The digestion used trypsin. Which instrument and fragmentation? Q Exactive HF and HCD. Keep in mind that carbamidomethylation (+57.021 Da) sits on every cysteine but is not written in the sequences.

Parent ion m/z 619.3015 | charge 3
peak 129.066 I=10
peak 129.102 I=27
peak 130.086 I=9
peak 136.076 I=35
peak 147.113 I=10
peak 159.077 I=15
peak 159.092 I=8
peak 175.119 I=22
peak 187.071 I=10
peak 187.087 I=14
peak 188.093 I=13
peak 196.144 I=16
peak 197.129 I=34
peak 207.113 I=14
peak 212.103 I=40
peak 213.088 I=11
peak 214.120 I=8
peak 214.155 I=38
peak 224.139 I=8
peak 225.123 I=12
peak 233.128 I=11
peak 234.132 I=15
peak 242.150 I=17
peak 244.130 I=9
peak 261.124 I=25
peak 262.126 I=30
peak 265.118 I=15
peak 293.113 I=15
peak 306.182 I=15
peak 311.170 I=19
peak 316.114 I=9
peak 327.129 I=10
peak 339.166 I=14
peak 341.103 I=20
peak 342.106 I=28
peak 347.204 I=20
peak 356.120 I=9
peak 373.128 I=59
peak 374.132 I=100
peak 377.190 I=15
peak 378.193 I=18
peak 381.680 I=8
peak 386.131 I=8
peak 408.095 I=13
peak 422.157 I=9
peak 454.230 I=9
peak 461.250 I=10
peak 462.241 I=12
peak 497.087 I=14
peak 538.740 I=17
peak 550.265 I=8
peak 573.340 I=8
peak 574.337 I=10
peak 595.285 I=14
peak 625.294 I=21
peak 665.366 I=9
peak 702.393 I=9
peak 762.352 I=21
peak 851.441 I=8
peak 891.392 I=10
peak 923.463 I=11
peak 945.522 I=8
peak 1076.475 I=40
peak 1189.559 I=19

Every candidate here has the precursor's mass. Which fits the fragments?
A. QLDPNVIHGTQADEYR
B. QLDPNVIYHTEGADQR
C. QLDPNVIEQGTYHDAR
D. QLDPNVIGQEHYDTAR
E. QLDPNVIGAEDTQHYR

It's D: QLDPNVIGQEHYDTAR. Matched b and y ions per candidate: 7 for A, 7 for B, 9 for C, 12 for D and 7 for E.

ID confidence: 99%
Fragment ions: y9+ (1076.48) | a2+ (214.16) | Y immonium (136.08) | y1+ (175.12) | y6+ (762.35) | y5+ (625.29) | y3+ (347.20) | PNV internal (311.17) | y10+ (1189.56) | b2+ (242.15) | y9++ (538.74) | y10++ (595.29) | b3-H2O+ (339.17) | b2-NH3+ (225.12) | DPN internal (327.13) | y7+ (891.39) | b4+ (454.23) | b5-H2O+ (550.27) | y6++ (381.68) | b2-H2O+ (224.14)